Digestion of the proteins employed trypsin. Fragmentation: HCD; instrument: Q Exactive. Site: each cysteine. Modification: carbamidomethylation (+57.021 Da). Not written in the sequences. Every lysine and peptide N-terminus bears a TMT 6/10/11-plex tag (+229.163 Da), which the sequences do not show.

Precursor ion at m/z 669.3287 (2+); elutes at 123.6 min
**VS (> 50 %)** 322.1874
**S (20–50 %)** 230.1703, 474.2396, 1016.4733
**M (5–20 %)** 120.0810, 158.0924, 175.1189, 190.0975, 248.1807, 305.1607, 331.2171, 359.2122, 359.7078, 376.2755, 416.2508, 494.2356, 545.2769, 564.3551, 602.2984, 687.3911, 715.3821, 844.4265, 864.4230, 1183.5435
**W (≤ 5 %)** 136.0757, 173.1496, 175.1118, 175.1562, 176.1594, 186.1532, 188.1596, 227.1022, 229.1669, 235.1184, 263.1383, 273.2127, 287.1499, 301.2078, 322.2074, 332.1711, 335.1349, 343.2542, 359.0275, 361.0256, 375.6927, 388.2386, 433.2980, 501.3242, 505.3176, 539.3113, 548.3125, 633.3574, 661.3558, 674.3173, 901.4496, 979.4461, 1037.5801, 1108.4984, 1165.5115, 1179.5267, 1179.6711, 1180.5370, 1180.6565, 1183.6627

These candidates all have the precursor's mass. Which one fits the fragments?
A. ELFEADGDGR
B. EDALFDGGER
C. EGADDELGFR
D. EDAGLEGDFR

D, sequence EDAGLEGDFR. The matched b and y ions number 3 for A, 6 for B, 6 for C and 13 for D.

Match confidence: 99%
Matched peaks:
m/z 322.1874: y2
m/z 230.1703: intact tag
m/z 1016.4733: b8
m/z 474.2396: b2
m/z 175.1189: y1
m/z 120.0810: imm F
m/z 602.2984: b4
m/z 864.4230: y8
m/z 715.3821: b5
m/z 359.2122: b1
m/z 687.3911: a5
m/z 305.1607: y2-17
m/z 158.0924: y1-17
m/z 844.4265: b6
m/z 331.2171: a1
m/z 494.2356: y4
m/z 545.2769: b3
m/z 979.4461: y9
m/z 901.4496: b7